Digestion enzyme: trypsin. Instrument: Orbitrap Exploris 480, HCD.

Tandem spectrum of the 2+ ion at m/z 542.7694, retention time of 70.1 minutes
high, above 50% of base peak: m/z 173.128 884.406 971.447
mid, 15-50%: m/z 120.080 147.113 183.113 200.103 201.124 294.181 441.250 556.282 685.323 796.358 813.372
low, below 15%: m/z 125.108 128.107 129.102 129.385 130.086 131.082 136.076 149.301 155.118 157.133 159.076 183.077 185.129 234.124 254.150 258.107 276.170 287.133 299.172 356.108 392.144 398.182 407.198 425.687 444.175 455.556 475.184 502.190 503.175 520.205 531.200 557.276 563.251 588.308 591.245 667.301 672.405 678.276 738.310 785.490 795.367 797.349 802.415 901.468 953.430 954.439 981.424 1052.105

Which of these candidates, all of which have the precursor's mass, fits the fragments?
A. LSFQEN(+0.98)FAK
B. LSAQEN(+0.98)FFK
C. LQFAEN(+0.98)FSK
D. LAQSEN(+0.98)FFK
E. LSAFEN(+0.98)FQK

Chosen: B (LSAQEN(+0.98)FFK).

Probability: 99%
What each peak is: Imm-F at 120.08, y1-H2O at 129.10, y1-NH3 at 130.09, int. SA-CO at 131.08, y1 at 147.11, int. SA at 159.08, a2 at 173.13, b2-H2O at 183.11, int. AQ at 200.10, b2 at 201.12, b3-H2O at 254.15, int. QE at 258.11, y2-H2O at 276.17, int. SAQ at 287.13, y2 at 294.18, int. EN(+0.98)F at 392.14, y6-H2O++ at 398.18, y6++ at 407.20, y3 at 441.25, int. AQEN(+0.98) at 444.18, int. QEN(+0.98)F at 520.21, y4 at 556.28, y5-H2O at 667.30, y5 at 685.32, y6-H2O at 795.37, y6-NH3 at 796.36, y6 at 813.37, y7 at 884.41, y8-H2O at 953.43, y8-NH3 at 954.44, y8 at 971.45